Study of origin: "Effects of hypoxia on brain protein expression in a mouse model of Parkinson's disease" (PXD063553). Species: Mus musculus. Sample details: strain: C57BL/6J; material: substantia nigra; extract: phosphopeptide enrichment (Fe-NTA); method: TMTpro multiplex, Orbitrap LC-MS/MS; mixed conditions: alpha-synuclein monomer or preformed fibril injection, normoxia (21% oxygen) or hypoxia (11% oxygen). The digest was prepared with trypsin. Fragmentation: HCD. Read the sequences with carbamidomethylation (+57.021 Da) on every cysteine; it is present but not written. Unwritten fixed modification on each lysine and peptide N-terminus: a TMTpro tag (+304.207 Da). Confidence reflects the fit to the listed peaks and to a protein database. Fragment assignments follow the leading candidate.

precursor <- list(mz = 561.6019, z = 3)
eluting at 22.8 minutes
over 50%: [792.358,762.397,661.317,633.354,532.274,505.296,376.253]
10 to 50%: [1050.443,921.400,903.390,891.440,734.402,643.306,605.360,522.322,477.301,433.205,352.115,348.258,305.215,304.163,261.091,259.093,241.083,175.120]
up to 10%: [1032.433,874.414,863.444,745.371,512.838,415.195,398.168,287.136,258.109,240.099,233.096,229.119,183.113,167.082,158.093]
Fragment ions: 175.120 y1; 304.163 y2; 433.205 y3; 532.274 y4; 661.317 y5; 792.358 y6; 921.400 y7; 1050.443 y8; 376.253 b1; 505.296 b2; 633.354 b3; 762.397 b4; 891.440 b5; 158.093 y1-NH3; 287.136 y2-NH3; 415.195 y3-H2O; 643.306 y5-H2O; 903.390 y7-H2O; 1032.433 y8-H2O; 745.371 b4-NH3; 874.414 b5-NH3; 348.258 a1; 477.301 a2; 605.360 a3; 734.402 a4; 863.444 a5; 229.119 int. EV; 233.096 int. EM-CO; 240.099 int. EQ-H2O; 241.083 int. EE-H2O; 258.109 int. EQ; 259.093 int. EE; 261.091 int. EM; 305.215 cleaved tag
Call: AEQEEMEVEER - 99%
PTMs: only the fixed ones
Theoretical neutral mass: 1681.7790 Da
Bond coverage: 10 of 10
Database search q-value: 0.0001
Protein: Phosphatidylinositol 5-phosphate 4-kinase type-2 beta (Pip4k2b, Q80XI4)
Position in protein: 291-301